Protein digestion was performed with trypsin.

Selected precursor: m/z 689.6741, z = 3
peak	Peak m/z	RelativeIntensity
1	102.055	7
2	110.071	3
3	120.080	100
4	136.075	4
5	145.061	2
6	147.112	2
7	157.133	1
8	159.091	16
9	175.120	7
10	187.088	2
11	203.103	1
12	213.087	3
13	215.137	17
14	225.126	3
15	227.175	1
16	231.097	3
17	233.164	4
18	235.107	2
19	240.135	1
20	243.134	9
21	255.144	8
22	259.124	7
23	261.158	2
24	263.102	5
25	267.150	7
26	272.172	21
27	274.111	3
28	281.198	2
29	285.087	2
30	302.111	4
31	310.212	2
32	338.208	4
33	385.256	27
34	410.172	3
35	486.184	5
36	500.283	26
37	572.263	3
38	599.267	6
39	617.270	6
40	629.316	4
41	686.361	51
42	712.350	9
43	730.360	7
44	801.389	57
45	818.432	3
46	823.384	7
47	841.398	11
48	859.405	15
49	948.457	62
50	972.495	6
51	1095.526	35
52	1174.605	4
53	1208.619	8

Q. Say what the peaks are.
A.
m/z 175.120: y1 +R
m/z 272.172: y2 +P
m/z 385.256: y3 +L
m/z 500.283: y4 +D
m/z 686.361: y5 +W
m/z 801.389: y6 +D
m/z 948.457: y7 +F
m/z 1095.526: y8 +F
m/z 1208.619: y9 +L
m/z 243.134: b2 +EL
m/z 629.316: b6
m/z 730.360: b7 +T
m/z 859.405: b8 +E
m/z 972.495: b9 +L
m/z 255.144: y2-NH3
m/z 225.126: b2-H2O
m/z 338.208: b3-H2O
m/z 712.350: b7-H2O
m/z 841.398: b8-H2O
m/z 102.055: a1
m/z 215.137: a2
m/z 145.061: internal GS
m/z 203.103: internal ET-CO
m/z 213.087: internal ET-H2O
m/z 227.175: internal LL
m/z 231.097: internal ET
m/z 233.164: internal LF-CO
m/z 235.107: internal FD-CO
m/z 261.158: internal LF
m/z 263.102: internal FD
m/z 302.111: internal DW
m/z 410.172: internal FFD
m/z 120.080: imm F
m/z 159.091: imm W

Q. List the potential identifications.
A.
1. ELLGSETELFFDWDLPR 99%